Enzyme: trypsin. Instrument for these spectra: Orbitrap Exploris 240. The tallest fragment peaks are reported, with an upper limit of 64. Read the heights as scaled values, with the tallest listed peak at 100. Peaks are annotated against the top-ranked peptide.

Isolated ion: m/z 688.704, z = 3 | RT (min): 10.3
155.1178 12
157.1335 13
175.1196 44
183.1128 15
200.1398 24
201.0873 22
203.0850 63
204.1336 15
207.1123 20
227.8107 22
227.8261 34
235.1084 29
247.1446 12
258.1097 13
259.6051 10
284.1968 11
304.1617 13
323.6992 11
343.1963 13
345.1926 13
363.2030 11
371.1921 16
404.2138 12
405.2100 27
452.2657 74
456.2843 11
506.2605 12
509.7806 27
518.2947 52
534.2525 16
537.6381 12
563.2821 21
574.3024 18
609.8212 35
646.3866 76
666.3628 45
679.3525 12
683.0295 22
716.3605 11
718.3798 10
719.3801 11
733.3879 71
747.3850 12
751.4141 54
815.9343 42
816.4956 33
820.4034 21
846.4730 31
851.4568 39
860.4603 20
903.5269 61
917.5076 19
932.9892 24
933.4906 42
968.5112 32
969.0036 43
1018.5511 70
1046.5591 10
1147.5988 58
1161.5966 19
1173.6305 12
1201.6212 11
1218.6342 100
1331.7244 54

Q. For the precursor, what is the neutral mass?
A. From (m/z − 1.00728) × 3 we get 2063.090 Da.

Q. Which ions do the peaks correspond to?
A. y(1) +R = 175.1196, y(2) +E = 304.1617, y(3) +T = 405.2100, y(4) +L = 518.2947, y(5) +K = 646.3866, y(5) 2+ = 323.6992, y(7) +GI = 816.4956, y(8) +S = 903.5269, y(8) 2+ = 452.2657, y(9) +D = 1018.5511, y(9) 2+ = 509.7806, y(10) +E = 1147.5988, y(10) 2+ = 574.3024, y(11) +A = 1218.6342, y(11) 2+ = 609.8212, y(12) +L = 1331.7244, y(12) 2+ = 666.3628, y(14) 2+ +GL = 751.4141, y(15) 2+ +E = 815.9343, y(16) 2+ +A = 851.4568, y(17) 2+ +Y = 932.9892, y(18) 2+ +A = 968.5112, b(2) +KA = 200.1398, b(3) +Y = 363.2030, b(5) +AE = 563.2821, b(7) +GL = 733.3879, b(8) +L = 846.4730, b(9) +A = 917.5076, b(10) +E = 1046.5591, b(2)-NH3 = 183.1128, b(3)-H2O = 345.1926, b(7)-NH3 = 716.3605, p-NH3 3+ = 683.0295, int. AE = 201.0873, int. AY-CO = 207.1123, int. AY = 235.1084, int. AEG = 258.1097, int. GLL = 284.1968, int. AEGL = 371.1921, y(17) 2+ 13C = 933.4906

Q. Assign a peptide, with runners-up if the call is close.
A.
1. KAYAEGLLAEDSGIKLTER | 0.99

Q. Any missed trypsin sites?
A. 2, namely after K1 and K15.

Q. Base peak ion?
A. The peak at m/z 1218.6342 belongs to y(11), i.e. the last 11 residues (AEDSGIKLTER), charge 1+.

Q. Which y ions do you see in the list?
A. y1, y2, y3, y4, y5, y7, y8, y9, y10, y11, y12, y14, y15, y16, y17 and y18.